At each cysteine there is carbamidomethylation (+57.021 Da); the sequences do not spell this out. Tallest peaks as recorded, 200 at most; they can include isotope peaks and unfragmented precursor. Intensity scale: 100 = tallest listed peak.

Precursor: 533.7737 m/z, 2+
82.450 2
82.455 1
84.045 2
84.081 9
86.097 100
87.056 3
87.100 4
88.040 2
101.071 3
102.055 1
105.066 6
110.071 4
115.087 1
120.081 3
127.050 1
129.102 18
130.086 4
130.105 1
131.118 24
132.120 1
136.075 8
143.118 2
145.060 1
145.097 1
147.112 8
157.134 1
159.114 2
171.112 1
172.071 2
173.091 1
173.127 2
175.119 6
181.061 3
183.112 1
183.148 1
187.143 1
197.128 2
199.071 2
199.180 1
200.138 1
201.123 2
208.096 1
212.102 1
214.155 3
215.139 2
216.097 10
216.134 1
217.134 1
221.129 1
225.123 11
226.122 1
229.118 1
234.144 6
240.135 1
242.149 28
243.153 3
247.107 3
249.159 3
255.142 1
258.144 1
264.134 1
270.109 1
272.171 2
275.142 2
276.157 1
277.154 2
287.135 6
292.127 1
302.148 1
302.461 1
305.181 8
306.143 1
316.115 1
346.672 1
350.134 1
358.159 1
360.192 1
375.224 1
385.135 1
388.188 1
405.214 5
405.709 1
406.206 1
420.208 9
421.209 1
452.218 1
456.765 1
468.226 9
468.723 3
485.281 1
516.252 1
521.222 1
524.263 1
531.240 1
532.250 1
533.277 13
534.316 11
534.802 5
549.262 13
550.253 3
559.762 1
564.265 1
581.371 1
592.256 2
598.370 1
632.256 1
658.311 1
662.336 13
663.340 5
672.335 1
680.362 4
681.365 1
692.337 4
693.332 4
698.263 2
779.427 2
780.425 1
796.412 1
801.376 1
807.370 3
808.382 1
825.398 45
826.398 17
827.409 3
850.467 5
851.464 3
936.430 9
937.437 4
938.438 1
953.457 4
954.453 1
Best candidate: IQYLEDASK (confidence 99%)
PTMs: none
Mass error: -1.3 ppm
Bonds covered: 7 of 8
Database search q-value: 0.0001
Neutral mass: 1065.533 Da
Marked peaks: 84.045 = imm. E-H2O, 84.081 = imm. K-NH3, 86.097 = imm. L/I, 87.100 = imm. L/I M+1, 88.040 = imm. D, 101.071 = imm. Q, 102.055 = imm. E, 129.102 = y1-H2O, 130.086 = y1-NH3, 130.105 = y1-H2O M+1, 136.075 = imm. Y, 147.112 = y1, 214.155 = a2, 216.134 = y2-H2O, 225.123 = b2-NH3, 234.144 = y2, 242.149 = b2, 243.153 = b2 M+1, 249.159 = internal-YL-CO, 264.134 = internal-QY-CO, 277.154 = internal-YL, 292.127 = internal-QY, 305.181 = y3, 316.115 = internal-EDA, 358.159 = internal-LED, 388.188 = b3-NH3, 405.214 = b3, 420.208 = y4, 421.209 = y4 M+1, 468.226 = y8-H2O++, 468.723 = y8-H2O++ M+1, 521.222 = internal-YLED, 531.240 = y5-H2O, 662.336 = y6, 663.340 = y6 M+1, 825.398 = y7, 826.398 = y7 M+1, 827.409 = y7 M+2, 936.430 = y8-NH3, 937.437 = y8-NH3 M+1, 938.438 = y8-NH3 M+2, 953.457 = y8, 954.453 = y8 M+1

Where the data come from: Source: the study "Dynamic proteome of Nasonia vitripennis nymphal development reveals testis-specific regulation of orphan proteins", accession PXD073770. In terms of species, the sample is from Nasonia vitripennis. Digestion protease: trypsin. MS instrument: Q Exactive HF.